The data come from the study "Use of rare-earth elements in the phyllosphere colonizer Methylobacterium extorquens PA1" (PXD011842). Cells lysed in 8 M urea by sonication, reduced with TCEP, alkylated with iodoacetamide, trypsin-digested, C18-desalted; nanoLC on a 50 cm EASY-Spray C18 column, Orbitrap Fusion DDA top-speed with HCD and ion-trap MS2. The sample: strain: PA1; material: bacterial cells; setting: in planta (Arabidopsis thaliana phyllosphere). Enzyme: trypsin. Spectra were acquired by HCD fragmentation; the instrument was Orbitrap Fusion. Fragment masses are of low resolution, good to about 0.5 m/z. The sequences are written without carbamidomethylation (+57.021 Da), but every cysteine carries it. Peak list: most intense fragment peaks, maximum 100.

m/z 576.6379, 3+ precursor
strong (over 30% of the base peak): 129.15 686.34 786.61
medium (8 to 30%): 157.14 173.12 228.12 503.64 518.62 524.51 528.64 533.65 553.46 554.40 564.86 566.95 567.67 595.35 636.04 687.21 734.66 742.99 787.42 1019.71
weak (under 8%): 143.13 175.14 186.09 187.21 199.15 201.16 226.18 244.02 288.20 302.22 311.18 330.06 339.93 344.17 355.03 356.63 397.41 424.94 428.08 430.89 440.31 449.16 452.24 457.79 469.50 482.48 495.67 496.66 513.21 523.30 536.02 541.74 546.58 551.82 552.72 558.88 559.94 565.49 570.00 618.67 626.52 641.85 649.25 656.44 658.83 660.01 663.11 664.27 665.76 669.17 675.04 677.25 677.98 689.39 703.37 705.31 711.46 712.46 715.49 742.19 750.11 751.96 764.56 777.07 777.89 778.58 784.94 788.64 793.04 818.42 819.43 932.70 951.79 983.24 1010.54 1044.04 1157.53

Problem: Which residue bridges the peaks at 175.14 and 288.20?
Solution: They sit 113.06 apart, and that matches leucine or isoleucine (L/I) (residue mass 113.08).

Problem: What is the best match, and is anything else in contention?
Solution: {"GVSLTYRPWDHQLR": "confident"}

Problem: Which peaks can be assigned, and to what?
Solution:
129.15,a2
157.14,b2
175.14,y1
244.02,b3
288.20,y2
518.62,b13+++ or y12-H2O+++
553.46,y4
636.04,y9++
686.34,y10++
742.99,y11++
786.61,y12++